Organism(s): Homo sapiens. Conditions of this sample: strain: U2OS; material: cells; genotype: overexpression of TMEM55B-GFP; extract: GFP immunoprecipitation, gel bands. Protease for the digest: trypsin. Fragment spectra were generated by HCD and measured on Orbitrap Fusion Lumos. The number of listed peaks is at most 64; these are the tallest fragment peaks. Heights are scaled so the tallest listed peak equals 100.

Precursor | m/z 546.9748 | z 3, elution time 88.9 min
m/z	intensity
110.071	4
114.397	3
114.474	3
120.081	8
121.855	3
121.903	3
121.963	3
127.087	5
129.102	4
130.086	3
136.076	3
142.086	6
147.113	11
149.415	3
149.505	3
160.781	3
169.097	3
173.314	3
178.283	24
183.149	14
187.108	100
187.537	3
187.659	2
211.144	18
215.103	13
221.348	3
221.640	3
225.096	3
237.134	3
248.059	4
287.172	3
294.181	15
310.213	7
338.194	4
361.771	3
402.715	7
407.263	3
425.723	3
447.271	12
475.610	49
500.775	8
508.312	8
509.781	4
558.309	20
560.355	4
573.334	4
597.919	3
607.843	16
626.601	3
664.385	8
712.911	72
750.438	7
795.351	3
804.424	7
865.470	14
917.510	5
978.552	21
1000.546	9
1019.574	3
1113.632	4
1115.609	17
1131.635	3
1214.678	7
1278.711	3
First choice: DVPLVHLDEITLFK, probability 99%
Mods: none
Chemical formula: C77H123N17O22
Theoretical neutral mass: 1637.9029 Da
Precursor mass error: -0.2 ppm
Cleavages seen: 11 of 13
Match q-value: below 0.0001
From protein: F-box/LRR-repeat protein 18 (FBXL18, Q96ME1)
Location: 693-706
Protein's organism: Homo sapiens
Stretches of unproven order: D1-V2, E9-I10
What each peak is: 110.07 is immonium H | 120.08 is immonium F | 129.10 is y(1)-H2O | 130.09 is y(1)-NH3 | 147.11 is y(1) | 183.15 is int. PL-CO | 187.11 is a(2) | 211.14 is int. PL | 215.10 is b(2) | 237.13 is int. VH | 294.18 is y(2) | 310.21 is int. VPL | 407.26 is y(3) | 447.27 is int. PLVH | 475.61 is y(12)+++ | 508.31 is y(4) | 558.31 is y(9)++ | 560.36 is int. PLVHL | 607.84 is y(10)++ | 664.39 is y(11)++ | 712.91 is y(12)++ | 750.44 is y(6) | 865.47 is y(7) | 978.55 is y(8) | 1115.61 is y(9) | 1214.68 is y(10)